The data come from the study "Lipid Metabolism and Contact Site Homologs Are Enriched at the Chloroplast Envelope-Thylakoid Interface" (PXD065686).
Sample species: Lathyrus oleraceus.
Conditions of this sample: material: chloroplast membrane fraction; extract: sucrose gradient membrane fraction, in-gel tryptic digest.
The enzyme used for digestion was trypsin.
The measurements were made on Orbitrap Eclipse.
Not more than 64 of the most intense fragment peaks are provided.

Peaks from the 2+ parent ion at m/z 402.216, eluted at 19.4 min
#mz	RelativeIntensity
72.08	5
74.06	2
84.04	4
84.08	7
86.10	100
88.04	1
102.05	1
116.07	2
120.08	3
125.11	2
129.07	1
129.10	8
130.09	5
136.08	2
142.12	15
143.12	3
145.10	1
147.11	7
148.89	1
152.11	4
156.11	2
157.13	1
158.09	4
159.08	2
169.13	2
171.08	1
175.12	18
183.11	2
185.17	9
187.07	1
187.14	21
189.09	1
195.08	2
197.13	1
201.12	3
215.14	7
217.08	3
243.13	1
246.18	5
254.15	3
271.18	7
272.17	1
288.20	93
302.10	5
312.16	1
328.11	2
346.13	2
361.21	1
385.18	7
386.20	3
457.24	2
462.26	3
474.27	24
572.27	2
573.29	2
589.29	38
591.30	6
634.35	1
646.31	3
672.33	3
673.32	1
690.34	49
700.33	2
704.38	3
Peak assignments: 86.10 [immonium L/I], 288.20 [y2+], 690.34 [y6+], 589.29 [y5+], 474.27 [y4+], 187.14 [a2+], 175.12 [y1+], 215.14 [b2+], 271.18 [y2-NH3+], 302.10 [int DAD], 158.09 [y1-NH3+], 672.33 [y6-H2O+], 217.08 [int TD], 386.20 [y3-NH3+], 74.06 [immonium T], 159.08 [int DA-CO], 457.24 [y4-NH3+], 572.27 [y5-NH3+], 189.09 [int TD-CO], 197.13 [b2-H2O+], 312.16 [b3-H2O+], 673.32 [y6-NH3+], 187.07 [int DA], 88.04 [immonium D]
Shortlist: {"ITDADLR": "fairly high"}
Formula: C33H58N10O13
Monoisotopic mass: 802.4185 Da